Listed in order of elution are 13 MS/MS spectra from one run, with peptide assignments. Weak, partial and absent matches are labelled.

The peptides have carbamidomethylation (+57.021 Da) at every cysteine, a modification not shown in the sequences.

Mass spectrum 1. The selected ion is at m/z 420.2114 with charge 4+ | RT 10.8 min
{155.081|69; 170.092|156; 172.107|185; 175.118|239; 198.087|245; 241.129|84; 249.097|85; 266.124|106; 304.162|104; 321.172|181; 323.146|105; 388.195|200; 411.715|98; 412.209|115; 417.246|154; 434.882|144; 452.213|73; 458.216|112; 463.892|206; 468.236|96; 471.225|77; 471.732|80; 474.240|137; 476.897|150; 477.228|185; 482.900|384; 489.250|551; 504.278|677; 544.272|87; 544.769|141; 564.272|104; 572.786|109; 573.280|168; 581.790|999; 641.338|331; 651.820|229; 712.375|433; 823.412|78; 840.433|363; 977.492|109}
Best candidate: TTTELLYQNTHSGGR
Confidence in the match: uncertain
Could also be: PDSDGGSPITGYLIER via the M+1 peak, outside chance
Peak labels for the first candidate:
641.338  b6-H2O
175.118  y1
651.820  b11²⁺

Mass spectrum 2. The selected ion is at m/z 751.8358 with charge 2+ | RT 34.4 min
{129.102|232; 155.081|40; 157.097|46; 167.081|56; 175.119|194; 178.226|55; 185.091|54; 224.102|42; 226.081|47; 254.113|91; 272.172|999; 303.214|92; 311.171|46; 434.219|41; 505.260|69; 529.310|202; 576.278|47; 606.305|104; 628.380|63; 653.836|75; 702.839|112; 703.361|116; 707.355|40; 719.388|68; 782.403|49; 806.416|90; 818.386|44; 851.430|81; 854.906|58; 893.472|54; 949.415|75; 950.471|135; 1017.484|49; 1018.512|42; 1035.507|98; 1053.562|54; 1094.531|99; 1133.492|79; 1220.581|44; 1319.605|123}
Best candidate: LS(+79.97)QGSGSSITAAGMR
Confidence in the match: probable
Could also be: LSQGS(+79.97)GSSITAAGMR, outside chance
Molecular formula: C56H100N19O25PS
Explained intensity: 23%
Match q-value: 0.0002
Stretches of unproven order: L1-Q3, G4-S5, G6-S7, A12-M14
Peak labels for the first candidate:
175.119  y1
950.471  y10
702.839  parent-H3PO4²⁺
606.305  y6
1094.531  y12
806.416  y8
505.260  y5
719.388  y7
311.171  b3-H3PO4
434.219  y4

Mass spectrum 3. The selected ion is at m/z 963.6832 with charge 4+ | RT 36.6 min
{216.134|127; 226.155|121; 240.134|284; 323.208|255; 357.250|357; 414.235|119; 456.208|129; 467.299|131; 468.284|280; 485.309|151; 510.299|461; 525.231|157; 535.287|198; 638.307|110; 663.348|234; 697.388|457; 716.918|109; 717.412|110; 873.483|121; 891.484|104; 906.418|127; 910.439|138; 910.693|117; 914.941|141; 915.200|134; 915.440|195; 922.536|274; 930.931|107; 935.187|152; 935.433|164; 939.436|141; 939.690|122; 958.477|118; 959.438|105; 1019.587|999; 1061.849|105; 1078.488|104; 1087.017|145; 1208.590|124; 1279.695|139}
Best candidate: ES(+79.97)EKSLENETLNKEEDCHS(+79.97)PTSKPPKPDQPLK
Confidence in the match: outside chance
Could also be: ESEKS(+79.97)LENETLNKEEDCHS(+79.97)PTSKPPKPDQPLK, outside chance; ESEKSLENET(+79.97)LNKEEDCHS(+79.97)PTSKPPKPDQPLK, outside chance
Peak labels for the first candidate:
1019.587  y9
510.299  y9²⁺
697.388  y6
357.250  y3
468.284  y4-NH3
922.536  y8
323.208  internal-KPP
663.348  internal-PPKPDQ
535.287  internal-PPKPD
485.309  y4
467.299  y4-H2O
456.208  b4-H3PO4
216.134  internal-KS
226.155  internal-KP
414.235  internal-PTSK
716.918  y13²⁺

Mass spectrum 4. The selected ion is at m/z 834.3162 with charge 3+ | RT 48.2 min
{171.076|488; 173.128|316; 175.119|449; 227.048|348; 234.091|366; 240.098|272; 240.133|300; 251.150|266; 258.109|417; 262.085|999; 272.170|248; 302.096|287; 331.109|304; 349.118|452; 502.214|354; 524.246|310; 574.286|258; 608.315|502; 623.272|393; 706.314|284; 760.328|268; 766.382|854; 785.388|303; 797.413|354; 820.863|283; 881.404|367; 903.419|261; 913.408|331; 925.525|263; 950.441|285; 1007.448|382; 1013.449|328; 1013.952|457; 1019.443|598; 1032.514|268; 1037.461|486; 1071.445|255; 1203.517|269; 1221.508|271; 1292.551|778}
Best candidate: TCSLGEDIHAS(+79.97)DSS(+79.97)DSAFQSAR
Confidence in the match: favoured
Could also be: TCSLGEDIHAS(+79.97)DS(+79.97)SDSAFQSAR, outside chance
Peak labels for the first candidate:
262.085  b2
766.382  y7
608.315  y5
1037.461  y10-H3PO4
349.118  b3
175.119  y1
881.404  y8
234.091  a2
1013.449  b9
331.109  b3-H2O
302.096  internal-GED
950.441  y9-H3PO4
1071.445  y20-H3PO4²⁺

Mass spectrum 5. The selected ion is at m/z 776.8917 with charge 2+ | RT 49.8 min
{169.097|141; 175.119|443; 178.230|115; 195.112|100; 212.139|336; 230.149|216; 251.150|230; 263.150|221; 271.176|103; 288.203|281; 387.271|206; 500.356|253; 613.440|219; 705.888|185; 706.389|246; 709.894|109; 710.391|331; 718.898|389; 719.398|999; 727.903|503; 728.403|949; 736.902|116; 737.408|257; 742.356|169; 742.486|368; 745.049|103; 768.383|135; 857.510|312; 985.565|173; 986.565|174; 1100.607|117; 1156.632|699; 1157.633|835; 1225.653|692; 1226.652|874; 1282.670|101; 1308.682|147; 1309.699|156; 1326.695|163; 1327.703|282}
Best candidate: KTS(+79.97)GNQDEILVIR
Confidence in the match: secure
Molecular formula: C62H110N19O25P
Explained intensity: 56%
Stretches of unproven order: K1-T2, G4-N5
Peak labels:
1226.652  y11-H3PO4 M+1
1157.633  y10 M+1
1156.632  y10
1225.653  y11-H3PO4
727.903  parent-H3PO4²⁺
175.119  y1
742.486  y6
212.139  b2-H2O
857.510  y7
288.203  y2
500.356  y4
613.440  y5
230.149  b2
387.271  y3
986.565  y8 M+1
985.565  y8
1326.695  y12-H3PO4
768.383  parent-NH3²⁺
271.176  y2-NH3

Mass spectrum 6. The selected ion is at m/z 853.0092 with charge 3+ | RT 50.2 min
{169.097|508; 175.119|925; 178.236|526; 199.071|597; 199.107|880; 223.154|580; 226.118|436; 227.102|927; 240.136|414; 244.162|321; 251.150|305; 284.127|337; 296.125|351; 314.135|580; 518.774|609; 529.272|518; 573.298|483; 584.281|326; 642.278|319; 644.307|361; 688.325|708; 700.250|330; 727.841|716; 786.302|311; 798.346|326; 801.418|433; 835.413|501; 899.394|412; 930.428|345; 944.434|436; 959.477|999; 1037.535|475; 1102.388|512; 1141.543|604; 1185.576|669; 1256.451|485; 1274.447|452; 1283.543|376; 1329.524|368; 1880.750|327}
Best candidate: TGPGEDEDGEDTAPESALDTS(+79.97)LDR
Confidence in the match: uncertain
Could also be: TGPGEDEDGEDTAPESALDT(+79.97)SLDR, outside chance
Peak labels for the first candidate:
959.477  y9-H3PO4
175.119  y1
688.325  y6-H3PO4
1185.576  y11-H3PO4
314.135  internal-PES
1102.388  b11
1256.451  b13-H2O
573.298  y5-H3PO4
1274.447  b13
801.418  y7-H3PO4
899.394  y7
1283.543  y11
296.125  internal-PES-H2O
642.278  y11²⁺
786.302  y6

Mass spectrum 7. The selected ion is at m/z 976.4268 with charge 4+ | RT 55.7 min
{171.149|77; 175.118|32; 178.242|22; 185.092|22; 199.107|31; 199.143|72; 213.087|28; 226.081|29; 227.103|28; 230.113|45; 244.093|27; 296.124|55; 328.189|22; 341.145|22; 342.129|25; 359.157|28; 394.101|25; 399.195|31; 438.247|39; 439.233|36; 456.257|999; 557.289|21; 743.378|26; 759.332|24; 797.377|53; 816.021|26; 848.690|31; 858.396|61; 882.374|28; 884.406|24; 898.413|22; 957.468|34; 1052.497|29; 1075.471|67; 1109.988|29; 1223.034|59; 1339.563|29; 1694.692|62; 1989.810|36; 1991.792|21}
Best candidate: VVETQWDVSSAASPES(+79.97)PEECARPEEPASPEDPPSR
Confidence in the match: probable
Molecular formula: C160H245N44O66PS
Explained intensity: 83%
Stretches of unproven order: T4-Q5, S9-S16, P17-E25, P26-A27, P29-D31, P32-S34
Peak labels:
456.257  y4
171.149  a2
199.143  b2
1075.471  y19²⁺
858.396  b7
1223.034  y22-H3PO4²⁺
797.377  y7
230.113  internal-TQ
438.247  y4-H2O
439.233  y4-NH3
957.468  b8
175.118  y1
399.195  y7²⁺
199.107  internal-PE-CO
1052.497  y10
1109.988  y20-H3PO4²⁺
359.157  internal-ETQ
227.103  internal-PE
213.087  internal-DP
743.378  b6
394.101  internal-PES(+79.97)
342.129  internal-PED
884.406  y8
341.145  internal-ETQ-H2O
328.189  b3
185.092  internal-SP
557.289  b5

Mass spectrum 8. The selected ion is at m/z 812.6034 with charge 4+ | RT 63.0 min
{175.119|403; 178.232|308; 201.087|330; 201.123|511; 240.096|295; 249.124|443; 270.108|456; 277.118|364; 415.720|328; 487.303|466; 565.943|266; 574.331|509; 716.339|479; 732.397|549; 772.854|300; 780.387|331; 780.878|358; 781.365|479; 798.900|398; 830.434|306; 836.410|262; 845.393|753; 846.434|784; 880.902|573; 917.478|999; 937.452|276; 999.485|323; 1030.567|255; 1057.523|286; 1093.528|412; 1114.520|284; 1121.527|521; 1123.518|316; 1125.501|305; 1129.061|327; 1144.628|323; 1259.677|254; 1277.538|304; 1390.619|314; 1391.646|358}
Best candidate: DIKFDDS(+79.97)DTEQIAEEGDDNLANSASPSKR
Confidence in the match: uncertain
Could also be: DIKFDDSDT(+79.97)EQIAEEGDDNLANSASPSKR, outside chance
Peak labels for the first candidate:
917.478  y9
846.434  y8
845.393  y16²⁺
880.902  y17²⁺
732.397  y7
201.123  a2
574.331  y5
716.339  y14²⁺
487.303  y4
175.119  y1
780.878  y15²⁺
201.087  internal-AE
1144.628  y11
937.452  y18²⁺
1030.567  y10

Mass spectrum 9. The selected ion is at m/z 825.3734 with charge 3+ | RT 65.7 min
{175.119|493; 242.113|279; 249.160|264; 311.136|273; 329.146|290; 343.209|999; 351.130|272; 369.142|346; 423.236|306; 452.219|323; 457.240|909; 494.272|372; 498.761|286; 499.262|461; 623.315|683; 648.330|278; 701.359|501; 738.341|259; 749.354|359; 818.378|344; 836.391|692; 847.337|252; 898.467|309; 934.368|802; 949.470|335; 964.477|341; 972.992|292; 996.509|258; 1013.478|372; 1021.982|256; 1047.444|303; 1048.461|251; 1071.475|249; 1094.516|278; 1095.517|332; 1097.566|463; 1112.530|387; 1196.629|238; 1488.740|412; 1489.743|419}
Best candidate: GLYPGSSKPS(+79.97)PIYISSYSS(+79.97)PAR
Confidence in the match: uncertain
Could also be: GLYPGSSKPS(+79.97)PIYISSYS(+79.97)SPAR, outside chance; GLYPGS(+79.97)SKPSPIYISSYSS(+79.97)PAR, outside chance; GLYPGSS(+79.97)KPSPIYISSYSS(+79.97)PAR, outside chance
Peak labels for the first candidate:
343.209  y3
457.240  internal-PGSSK
934.368  y8
836.391  y8-H3PO4
175.119  y1
499.262  y5-H3PO4
1112.530  y10-H3PO4
749.354  y7-H3PO4
949.470  y9-H3PO4
1047.444  y9
329.146  internal-PGSS
242.113  internal-PGS
1021.982  y19-H3PO4²⁺
847.337  y7

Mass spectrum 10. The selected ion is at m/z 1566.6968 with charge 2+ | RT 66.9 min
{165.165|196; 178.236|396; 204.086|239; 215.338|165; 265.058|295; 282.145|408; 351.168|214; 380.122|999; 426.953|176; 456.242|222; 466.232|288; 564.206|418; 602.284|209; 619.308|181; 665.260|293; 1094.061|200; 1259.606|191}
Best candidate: QVVEYYASQGIS(+79.97)PGAPRPSTPAMTPSPS(+79.97)P
Confidence in the match: outside chance
Could also be: QVVEYYASQGISPGAPRPST(+79.97)PAMTPSPS(+79.97)P, outside chance; QVVEYYASQGISPGAPRPS(+79.97)TPAMTPSPS(+79.97)P, outside chance; QVVEYY(+79.97)ASQGISPGAPRPSTPAMTPSPS(+79.97)P, outside chance
Peak labels for the first candidate:
380.122  y3
564.206  y5
282.145  y3-H3PO4
265.058  y2-H2O
665.260  y6
466.232  y5-H3PO4
456.242  b4
602.284  b5-NH3
619.308  b5

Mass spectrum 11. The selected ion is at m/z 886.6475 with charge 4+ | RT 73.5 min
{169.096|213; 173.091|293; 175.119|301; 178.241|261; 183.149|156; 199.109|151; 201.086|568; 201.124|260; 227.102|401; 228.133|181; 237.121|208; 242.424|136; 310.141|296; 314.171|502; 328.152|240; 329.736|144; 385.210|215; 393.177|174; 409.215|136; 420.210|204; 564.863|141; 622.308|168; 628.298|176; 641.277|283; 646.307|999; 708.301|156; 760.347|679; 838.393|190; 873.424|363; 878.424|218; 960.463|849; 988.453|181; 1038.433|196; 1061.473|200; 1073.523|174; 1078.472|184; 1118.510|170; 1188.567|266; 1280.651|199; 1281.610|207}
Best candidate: AELAPETTET(+79.97)PVET(+79.97)PETVQATDLSLNPEEGSK
Confidence in the match: outside chance
Could also be: AELAPET(+79.97)TET(+79.97)PVETPETVQATDLSLNPEEGSK, outside chance; AELAPETT(+79.97)ET(+79.97)PVETPETVQATDLSLNPEEGSK, outside chance; AELAPET(+79.97)TETPVET(+79.97)PETVQATDLSLNPEEGSK, outside chance
Peak labels for the first candidate:
646.307  y6
960.463  y9
760.347  y7
201.086  b2
314.171  b3
227.102  internal-PE
873.424  y8
310.141  internal-PET-H2O
173.091  a2
1188.567  y11
201.124  internal-TV
328.152  internal-PET
385.210  b4
169.096  internal-AP
420.210  y4
228.133  internal-VQ
628.298  y6-H2O
199.109  internal-PE-CO

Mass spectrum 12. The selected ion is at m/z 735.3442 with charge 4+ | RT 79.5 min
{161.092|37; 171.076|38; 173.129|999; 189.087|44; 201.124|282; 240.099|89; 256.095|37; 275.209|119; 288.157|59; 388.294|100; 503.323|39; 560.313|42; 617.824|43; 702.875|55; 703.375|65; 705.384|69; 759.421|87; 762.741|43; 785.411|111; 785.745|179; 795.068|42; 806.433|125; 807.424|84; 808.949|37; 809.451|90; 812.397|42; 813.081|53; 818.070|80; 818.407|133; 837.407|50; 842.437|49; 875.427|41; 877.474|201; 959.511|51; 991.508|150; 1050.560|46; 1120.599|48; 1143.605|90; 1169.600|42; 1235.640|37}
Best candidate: SLSTS(+79.97)GES(+79.97)LYHVLGLDKNATSDDIKK
Confidence in the match: outside chance
Could also be: SLST(+79.97)SGES(+79.97)LYHVLGLDKNATSDDIKK, outside chance; SLST(+79.97)S(+79.97)GESLYHVLGLDKNATSDDIKK, outside chance; SLSTSGES(+79.97)LY(+79.97)HVLGLDKNATSDDIKK, outside chance
Peak labels for the first candidate:
173.129  a2
201.124  b2
877.474  y8
991.508  y9
806.433  y7
275.209  y2
388.294  y3
759.421  y14²⁺
705.384  y6
703.375  y13²⁺ M+1
288.157  b3
702.875  y13²⁺
189.087  internal-ST
617.824  y11²⁺
795.068  y21³⁺
560.313  y10²⁺
503.323  y4
171.076  internal-ST-H2O
161.092  internal-ST-CO
808.949  y15²⁺

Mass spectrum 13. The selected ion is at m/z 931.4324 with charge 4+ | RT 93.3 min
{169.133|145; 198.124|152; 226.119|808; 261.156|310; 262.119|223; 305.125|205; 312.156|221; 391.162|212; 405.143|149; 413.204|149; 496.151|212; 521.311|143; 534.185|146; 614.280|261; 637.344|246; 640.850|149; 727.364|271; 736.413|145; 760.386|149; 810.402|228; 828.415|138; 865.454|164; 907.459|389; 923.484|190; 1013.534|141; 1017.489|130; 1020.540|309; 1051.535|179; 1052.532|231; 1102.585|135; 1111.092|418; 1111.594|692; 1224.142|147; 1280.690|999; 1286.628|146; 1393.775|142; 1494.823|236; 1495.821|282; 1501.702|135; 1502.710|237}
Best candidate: QS(+79.97)SMDSEGNFNPQPVDTSNITIPEKLEYFINK
Confidence in the match: outside chance
Could also be: QSS(+79.97)MDSEGNFNPQPVDTSNITIPEKLEYFINK, outside chance; QSSMDS(+79.97)EGNFNPQPVDTSNITIPEKLEYFINK, outside chance
Peak labels for the first candidate:
1280.690  y10
1111.594  y19²⁺ M+1
1111.092  y19²⁺
261.156  y2
1495.821  y12 M+1
614.280  internal-PVDTSN
637.344  y16³⁺
1494.823  y12
312.156  internal-PVD
413.204  internal-PVDT
760.386  internal-PEKLEY
640.850  y10²⁺
521.311  y4
1393.775  y11
1102.585  y19-NH3²⁺

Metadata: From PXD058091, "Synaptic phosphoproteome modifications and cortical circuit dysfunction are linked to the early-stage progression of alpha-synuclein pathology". In terms of species, the sample is from Mus musculus. Conditions of this sample: strain: C57; material: sensorimotor cortex homogenate; treatment: alpha-synuclein preformed fibrils; time: 3 months post-injection; extract: phosphopeptide enrichment (PolyMAC). The protease here was trypsin. Precursors were fragmented using HCD; instrument: Orbitrap Fusion Lumos.